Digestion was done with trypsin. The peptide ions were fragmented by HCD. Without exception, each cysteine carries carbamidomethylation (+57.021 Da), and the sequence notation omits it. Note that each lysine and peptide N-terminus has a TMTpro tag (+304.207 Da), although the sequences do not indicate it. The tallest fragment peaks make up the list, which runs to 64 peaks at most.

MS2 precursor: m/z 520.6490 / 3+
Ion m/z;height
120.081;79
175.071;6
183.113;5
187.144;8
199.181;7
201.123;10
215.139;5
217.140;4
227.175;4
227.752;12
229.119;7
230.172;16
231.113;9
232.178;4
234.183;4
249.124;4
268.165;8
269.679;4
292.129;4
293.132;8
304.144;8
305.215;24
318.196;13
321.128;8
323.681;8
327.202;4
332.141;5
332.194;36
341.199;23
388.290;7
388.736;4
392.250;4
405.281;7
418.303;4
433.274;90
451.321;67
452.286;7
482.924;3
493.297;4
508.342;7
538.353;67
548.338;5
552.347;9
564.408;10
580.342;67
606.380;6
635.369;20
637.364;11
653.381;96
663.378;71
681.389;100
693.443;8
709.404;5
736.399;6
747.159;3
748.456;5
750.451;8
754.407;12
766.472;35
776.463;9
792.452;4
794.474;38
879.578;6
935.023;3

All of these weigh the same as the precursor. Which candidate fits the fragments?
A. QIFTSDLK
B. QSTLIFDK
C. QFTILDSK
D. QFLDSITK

C, that is, QFTILDSK. b and y ions that find a matching peak: 5 for A, 2 for B, 9 for C and 3 for D.

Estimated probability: 99%
Labelled peaks: 451.321 y1; 538.353 y2; 269.679 y2^2; 653.381 y3; 766.472 y4; 433.274 b1; 580.342 b2; 681.389 b3; 794.474 b4; 635.369 y3-18; 748.456 y4-18; 663.378 b3-18; 776.463 b4-18; 405.281 a1; 552.347 a2; 187.144 internal TI-28; 199.181 internal IL-28; 201.123 internal LD-28; 215.139 internal TI; 227.175 internal IL; 229.119 internal LD; 231.113 internal FT-18; 249.124 internal FT; 120.081 imm. F; 305.215 tag ion